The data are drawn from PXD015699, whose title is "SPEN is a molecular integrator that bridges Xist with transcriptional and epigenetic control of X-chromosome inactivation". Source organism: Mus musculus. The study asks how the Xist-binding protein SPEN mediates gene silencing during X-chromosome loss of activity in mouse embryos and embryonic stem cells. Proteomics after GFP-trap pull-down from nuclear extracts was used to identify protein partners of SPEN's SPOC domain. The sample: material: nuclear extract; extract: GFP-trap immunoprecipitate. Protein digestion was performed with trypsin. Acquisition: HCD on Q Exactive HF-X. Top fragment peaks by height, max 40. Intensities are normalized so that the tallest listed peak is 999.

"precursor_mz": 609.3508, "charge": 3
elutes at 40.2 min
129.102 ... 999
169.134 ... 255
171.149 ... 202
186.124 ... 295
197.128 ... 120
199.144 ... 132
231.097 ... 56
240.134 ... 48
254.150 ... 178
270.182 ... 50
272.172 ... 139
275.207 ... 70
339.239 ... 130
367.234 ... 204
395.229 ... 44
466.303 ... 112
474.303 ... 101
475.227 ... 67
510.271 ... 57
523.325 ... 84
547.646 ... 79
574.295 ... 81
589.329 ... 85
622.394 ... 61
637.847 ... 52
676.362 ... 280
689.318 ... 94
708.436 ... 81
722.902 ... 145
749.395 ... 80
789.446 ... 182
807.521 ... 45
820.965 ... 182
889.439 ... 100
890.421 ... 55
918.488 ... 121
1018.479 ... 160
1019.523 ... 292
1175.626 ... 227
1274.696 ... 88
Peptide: GKPVGLVGVTELSDAQKK (very high, 99%)
Formula: C80H140N22O26; Monoisotopic mass: 1825.0309 Da; Mass error: -0.2 ppm; Explained intensity: 71%; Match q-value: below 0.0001; Taxon: Mus musculus; Measured neutral mass: 1825.031 Da
What each peak is: 275.21 (y2+), 474.30 (y4+), 589.33 (y5+), 676.36 (y6+), 789.45 (y7+), 395.23 (y7++), 918.49 (y8+), 510.27 (y9++), 1175.63 (y11+), 1274.70 (y12+), 637.85 (y12++), 722.90 (y14++), 820.97 (y16++), 547.65 (y16+++), 186.12 (b2+), 708.44 (b8+), 129.10 (y1-H2O+), 169.13 (internal PV-CO), 197.13 (internal PV), 231.10 (internal TE), 254.15 (internal PVG), 270.18 (internal VGL), 367.23 (internal PVGL), 466.30 (internal PVGLV), 523.33 (internal PVGLVG)